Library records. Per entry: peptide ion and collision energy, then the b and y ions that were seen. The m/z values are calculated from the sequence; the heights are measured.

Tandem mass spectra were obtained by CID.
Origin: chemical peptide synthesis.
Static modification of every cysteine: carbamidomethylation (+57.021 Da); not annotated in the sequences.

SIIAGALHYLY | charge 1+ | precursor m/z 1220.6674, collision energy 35
513.303 30 b(6)
595.287 150 y(4)
626.387 40 b(7)
708.372 40 y(5)
763.446 350 b(8)
779.409 20 y(6)
836.430 70 y(7)
907.467 80 y(8)
926.509 979 b(9)
1020.551 60 y(9)
1039.594 999 b(10)

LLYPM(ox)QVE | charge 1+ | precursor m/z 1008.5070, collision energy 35
375.187 20 y(3)
522.223 20 y(4)
619.276 999 y(5)
634.327 20 b(5)
762.385 80 b(6)
782.339 430 y(6)
861.454 470 b(7)
895.423 20 y(7)

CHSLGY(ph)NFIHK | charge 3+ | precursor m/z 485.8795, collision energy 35
147.113 60 y(1)
199.132 40 y(3)^2
249.610 20 b(4)^2
272.666 70 y(4)^2
284.172 50 y(2)
298.097 90 b(2)
329.687 30 y(5)^2
385.129 70 b(3)
397.256 120 y(3)
399.636 90 b(6)^2
451.202 110 y(6)^2
456.657 320 b(7)^2
479.713 999 y(7)^2
498.213 30 b(4)
530.191 40 b(8)^2
536.255 60 y(8)^2
544.324 80 y(4)
555.234 50 b(5)
579.771 180 y(9)^2
648.300 40 y(10)^2
655.263 110 b(10)^2
658.367 50 y(5)
798.264 30 b(6)
912.307 30 b(7)
958.418 20 y(7)
1059.375 10 b(8)
1172.459 10 b(9)

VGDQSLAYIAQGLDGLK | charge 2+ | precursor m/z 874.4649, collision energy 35
272.124 20 b(3)
317.218 70 y(3)
400.183 80 b(4)
401.227 10 y(8)^2
432.245 80 y(4)
487.215 20 b(5)
539.301 10 y(10)^2
545.329 40 y(5)
600.299 100 b(6)
602.351 430 y(6)
631.361 10 y(12)^2
671.336 150 b(7)
730.409 300 y(7)
738.906 30 y(14)^2
796.420 10 y(15)^2
801.446 999 y(8)
834.399 220 b(8)
914.531 669 y(9)
947.483 280 b(9)
1018.520 180 b(10)
1077.594 929 y(10)
1146.579 200 b(11)
1148.631 869 y(11)
1203.600 30 b(12)
1261.715 210 y(12)
1316.684 70 b(13)
1348.747 140 y(13)
1431.711 70 b(14)
1488.733 20 b(15)
1601.817 60 b(16)

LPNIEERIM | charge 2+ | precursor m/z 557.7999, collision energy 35
211.144 40 b(2)
263.142 20 y(2)
325.187 90 b(3)
419.243 60 y(3)
426.732 110 b(7)^2
438.271 70 b(4)
452.731 20 y(7)^2
483.274 110 b(8)^2
501.258 999 y(8)^2
548.286 260 y(4)
567.314 20 b(5)
677.329 360 y(5)
696.356 20 b(6)
790.413 120 y(6)
852.457 40 b(7)
904.456 180 y(7)
965.541 30 b(8)
1001.508 40 y(8)

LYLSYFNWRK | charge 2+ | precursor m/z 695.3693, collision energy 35
277.155 300 b(2)
303.214 40 y(2)
375.706 20 y(5)^2
390.239 70 b(3)
457.238 60 y(6)^2
477.271 50 b(4)
489.293 90 y(3)
500.754 220 y(7)^2
557.296 999 y(8)^2
603.336 260 y(4)
622.317 90 b(9)^2
638.827 360 y(9)^2
640.334 60 b(5)
750.405 500 y(5)
787.403 20 b(6)
913.468 400 y(6)
1000.500 689 y(7)
1113.584 380 y(8)
1243.626 60 b(9)

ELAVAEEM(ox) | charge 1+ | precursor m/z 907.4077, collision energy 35
295.096 130 y(2)
314.171 30 b(3)
413.239 50 b(4)
424.138 180 y(3)
484.277 130 b(5)
495.176 759 y(4)
594.244 609 y(5)
613.319 549 b(6)
665.281 500 y(6)
742.362 999 b(7)

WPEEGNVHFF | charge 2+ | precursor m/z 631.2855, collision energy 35
284.139 48 b(2)
313.155 161 y(2)
332.166 16 y(5)^2
450.214 193 y(3)
475.212 419 b(8)^2
489.719 32 y(8)^2
538.246 242 y(9)^2
542.225 32 b(4)
548.746 999 b(9)^2
549.282 306 y(4)
599.246 193 b(5)
663.325 64 y(5)
720.346 177 y(6)
812.357 81 b(7)
849.389 193 y(7)
949.416 226 b(8)
978.432 113 y(8)
1075.484 161 y(9)
1096.485 32 b(9)

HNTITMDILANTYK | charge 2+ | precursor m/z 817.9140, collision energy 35
252.109 210 b(2)
310.176 70 y(2)
353.157 90 b(3)
411.224 90 y(3)
411.740 20 y(7)^2
463.724 20 b(8)^2
466.241 150 b(4)
520.266 30 b(9)^2
525.267 180 y(4)
555.784 50 b(10)^2
567.289 80 b(5)
585.297 20 y(10)^2
596.304 270 y(5)
663.330 110 b(12)^2
692.363 50 y(12)^2
698.329 80 b(6)
709.388 260 y(6)
749.385 50 y(13)^2
822.472 50 y(7)
926.440 160 b(8)
937.499 320 y(8)
1039.524 220 b(9)
1068.539 310 y(9)
1110.561 210 b(10)
1169.587 999 y(10)
1224.604 80 b(11)
1282.671 360 y(11)
1325.652 80 b(12)
1383.719 859 y(12)
1488.715 60 b(13)
1497.762 350 y(13)

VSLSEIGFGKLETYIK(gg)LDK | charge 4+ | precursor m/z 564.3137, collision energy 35
187.108 40 b(2)
262.140 30 y(2)
365.727 50 y(5)^2
375.224 70 y(3)
447.258 40 y(6)^2
497.782 140 y(7)^2
509.782 10 b(10)^2
516.266 50 b(5)
523.628 50 y(12)^3
542.635 80 y(13)^3
580.329 40 y(14)^3
617.362 180 y(4)
618.845 20 y(9)^2
623.344 30 y(15)^3
629.350 20 b(6)
630.845 30 b(12)^2
652.354 270 y(16)^3
665.038 10 b(17)^3
681.369 50 b(13)^2
682.893 40 y(10)^2
686.372 20 b(7)
690.049 999 y(17)^3
711.404 60 y(11)^2
719.060 529 y(18)^3
730.446 90 y(5)
762.901 40 b(14)^2
784.938 60 y(12)^2
813.448 120 y(13)^2
819.443 10 b(15)^2
869.991 60 y(14)^2
893.509 10 y(6)
934.512 30 y(15)^2
978.028 40 y(16)^2

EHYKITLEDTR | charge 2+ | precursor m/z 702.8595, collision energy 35
267.109 250 b(2)
276.167 562 y(2)
391.194 125 y(3)
430.172 375 b(3)
443.245 62 b(7)^2
520.236 187 y(4)
558.267 187 b(4)
565.280 250 b(9)^2
569.809 187 y(9)^2
615.804 125 b(10)^2
633.320 187 y(5)
638.338 937 y(10)^2
671.351 437 b(5)
734.368 999 y(6)
847.452 812 y(7)
975.547 562 y(8)
1014.525 62 b(8)
1129.552 562 b(9)
1138.610 624 y(9)

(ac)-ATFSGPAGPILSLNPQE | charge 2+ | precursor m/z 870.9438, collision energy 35
276.119 30 y(2)
362.171 140 b(3)
373.172 899 y(3)
449.203 170 b(4)
487.215 539 y(4)
506.225 70 b(5)
600.299 130 y(5)
603.277 170 b(6)
674.314 370 b(7)
687.331 919 y(6)
731.336 450 b(8)
800.415 589 y(7)
828.389 380 b(9)
913.499 30 y(8)
941.473 569 b(10)
1010.552 789 y(9)
1054.557 999 b(11)
1067.573 939 y(10)
1138.610 60 y(11)
1141.589 220 b(12)
1235.663 450 y(12)
1254.673 160 b(13)
1292.684 300 y(13)
1368.716 370 b(14)
1379.717 100 y(14)
1465.769 30 b(15)
1526.785 10 y(15)
1593.827 10 b(16)

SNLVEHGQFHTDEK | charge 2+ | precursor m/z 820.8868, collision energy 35
276.155 282 y(2)
315.166 348 b(3)
369.182 65 b(7)^2
391.182 109 y(3)
414.235 304 b(4)
433.212 22 b(8)^2
452.712 22 y(7)^2
481.222 43 y(8)^2
492.230 282 y(4)
506.746 65 b(9)^2
543.277 152 b(5)
549.752 65 y(9)^2
575.275 87 b(10)^2
614.273 65 y(10)^2
625.799 43 b(11)^2
629.289 369 y(5)
663.807 239 y(11)^2
680.336 391 b(6)
683.313 586 b(12)^2
720.349 456 y(12)^2
737.358 152 b(7)
747.834 934 b(13)^2
776.357 739 y(6)
777.371 239 y(13)^2
865.416 195 b(8)
904.416 109 y(7)
961.437 912 y(8)
1012.485 348 b(9)
1098.496 999 y(9)
1149.544 456 b(10)
1227.539 695 y(10)
1250.591 152 b(11)
1326.607 130 y(11)
1365.618 847 b(12)
1494.661 43 b(13)

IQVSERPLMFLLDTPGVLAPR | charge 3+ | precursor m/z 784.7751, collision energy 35
242.150 20 b(2)
272.172 100 y(2)
341.218 20 b(3)
343.209 140 y(3)
355.221 80 y(7)^2
405.745 30 y(8)^2
456.293 150 y(4)
527.789 120 b(9)^2
555.361 40 y(5)
576.343 60 y(11)^2
601.324 290 b(10)^2
612.383 100 y(6)
649.877 20 y(12)^2
657.866 390 b(11)^2
709.436 789 y(7)
713.394 30 b(6)
714.408 599 b(12)^2
715.397 170 y(13)^2
771.921 280 b(13)^2
810.483 180 y(8)
820.466 20 y(15)^2
822.445 999 b(14)^2
870.971 50 b(15)^2
898.516 20 y(16)^2
899.482 40 b(16)^2
923.531 30 b(8)
925.510 430 y(9)
949.016 190 b(17)^2
963.037 559 y(17)^2
1005.558 350 b(18)^2
1006.554 280 y(18)^2
1038.594 190 y(10)
1041.077 390 b(19)^2
1054.571 70 b(9)
1056.088 150 y(19)^2
1089.603 20 b(20)^2
1151.678 20 y(11)
1201.640 60 b(10)
1314.724 60 b(11)
1427.808 30 b(12)
1429.787 10 y(13)
1643.883 30 b(14)